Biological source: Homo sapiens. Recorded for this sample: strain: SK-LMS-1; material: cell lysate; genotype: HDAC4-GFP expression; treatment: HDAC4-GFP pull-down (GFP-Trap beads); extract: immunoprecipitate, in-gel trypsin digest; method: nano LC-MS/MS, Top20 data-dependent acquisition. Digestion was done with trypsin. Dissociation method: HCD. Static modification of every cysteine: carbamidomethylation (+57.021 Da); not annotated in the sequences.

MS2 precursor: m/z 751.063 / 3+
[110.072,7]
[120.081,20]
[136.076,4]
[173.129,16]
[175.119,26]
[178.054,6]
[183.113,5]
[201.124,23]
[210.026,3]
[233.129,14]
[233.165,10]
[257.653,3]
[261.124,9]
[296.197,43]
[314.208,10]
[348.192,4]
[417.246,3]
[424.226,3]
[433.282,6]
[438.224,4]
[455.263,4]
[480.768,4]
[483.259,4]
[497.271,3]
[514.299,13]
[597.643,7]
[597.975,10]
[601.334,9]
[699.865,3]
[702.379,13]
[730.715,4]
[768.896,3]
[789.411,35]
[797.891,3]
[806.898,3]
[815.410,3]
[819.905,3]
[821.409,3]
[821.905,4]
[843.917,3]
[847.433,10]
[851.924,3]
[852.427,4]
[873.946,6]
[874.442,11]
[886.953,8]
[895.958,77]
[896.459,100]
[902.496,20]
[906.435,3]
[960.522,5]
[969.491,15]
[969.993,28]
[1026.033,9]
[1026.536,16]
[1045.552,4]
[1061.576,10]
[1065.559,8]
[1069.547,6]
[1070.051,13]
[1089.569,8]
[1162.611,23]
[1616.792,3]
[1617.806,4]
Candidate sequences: none found